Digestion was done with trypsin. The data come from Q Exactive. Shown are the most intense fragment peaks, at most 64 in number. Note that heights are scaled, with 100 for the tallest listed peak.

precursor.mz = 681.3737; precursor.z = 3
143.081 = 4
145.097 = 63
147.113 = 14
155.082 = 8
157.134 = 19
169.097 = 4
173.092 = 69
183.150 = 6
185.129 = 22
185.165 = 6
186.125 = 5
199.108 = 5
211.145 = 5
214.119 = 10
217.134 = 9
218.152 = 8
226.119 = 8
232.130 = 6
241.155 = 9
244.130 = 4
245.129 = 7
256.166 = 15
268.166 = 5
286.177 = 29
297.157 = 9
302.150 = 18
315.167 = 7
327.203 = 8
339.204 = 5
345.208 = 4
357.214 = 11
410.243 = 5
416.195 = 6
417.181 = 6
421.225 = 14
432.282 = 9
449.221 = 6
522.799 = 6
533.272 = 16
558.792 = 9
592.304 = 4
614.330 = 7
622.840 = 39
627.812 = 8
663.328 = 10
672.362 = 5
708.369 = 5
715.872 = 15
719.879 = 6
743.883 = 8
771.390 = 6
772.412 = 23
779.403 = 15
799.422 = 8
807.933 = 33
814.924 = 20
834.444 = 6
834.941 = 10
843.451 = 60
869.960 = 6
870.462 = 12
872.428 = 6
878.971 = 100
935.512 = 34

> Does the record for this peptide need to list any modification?
No modification to report.

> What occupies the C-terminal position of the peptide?
K (lysine).

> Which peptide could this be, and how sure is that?
TAIAAALADAENRARDLTAK
Confidence: 99%

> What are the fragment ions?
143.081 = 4 [AA internal]
145.097 = 63 [a2]
147.113 = 14 [y1]
155.082 = 8 [b2-H2O]
157.134 = 19 [AI-CO internal]
169.097 = 4 [none]
173.092 = 69 [b2]
183.150 = 6 [none]
185.129 = 22 [AI internal]
185.165 = 6 [none]
186.125 = 5 [none]
199.108 = 5 [none]
211.145 = 5 [none]
214.119 = 10 [AAA internal]
217.134 = 9 [none]
218.152 = 8 [y2]
226.119 = 8 [none]
232.130 = 6 [none]
241.155 = 9 [none]
244.130 = 4 [none]
245.129 = 7 [none]
256.166 = 15 [AIA internal]
268.166 = 5 [b3-H2O]
286.177 = 29 [b3]
297.157 = 9 [none]
302.150 = 18 [none]
315.167 = 7 [none]
327.203 = 8 [AIAA internal]
339.204 = 5 [b4-H2O]
345.208 = 4 [none]
357.214 = 11 [b4]
410.243 = 5 [b5-H2O]
416.195 = 6 [none]
417.181 = 6 [none]
421.225 = 14 [none]
432.282 = 9 [y4]
449.221 = 6 [none]
522.799 = 6 [y9^2]
533.272 = 16 [none]
558.792 = 9 [none]
592.304 = 4 [none]
614.330 = 7 [y11-NH3^2]
622.840 = 39 [y11^2]
627.812 = 8 [none]
663.328 = 10 [none]
672.362 = 5 [none]
708.369 = 5 [none]
715.872 = 15 [y13^2]
719.879 = 6 [none]
743.883 = 8 [none]
771.390 = 6 [none]
772.412 = 23 [y14^2]
779.403 = 15 [none]
799.422 = 8 [y15-NH3^2]
807.933 = 33 [y15^2]
814.924 = 20 [none]
834.444 = 6 [y16-H2O^2]
834.941 = 10 [y16-NH3^2]
843.451 = 60 [y16^2]
869.960 = 6 [y17-H2O^2]
870.462 = 12 [y17-NH3^2]
872.428 = 6 [none]
878.971 = 100 [y17^2]
935.512 = 34 [y18^2]

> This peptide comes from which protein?
OmpA-like domain-containing protein (NITMOv2_2507, A0A0K2GD97), residues 167 to 186.

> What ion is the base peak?
The signal at m/z 878.971 is annotated y17^2: the last 17 residues (AAALADAENRARDLTAK), charge 2+.

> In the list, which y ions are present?
y1, y2, y4, y9, y11, y13, y14, y15, y16, y17 and y18.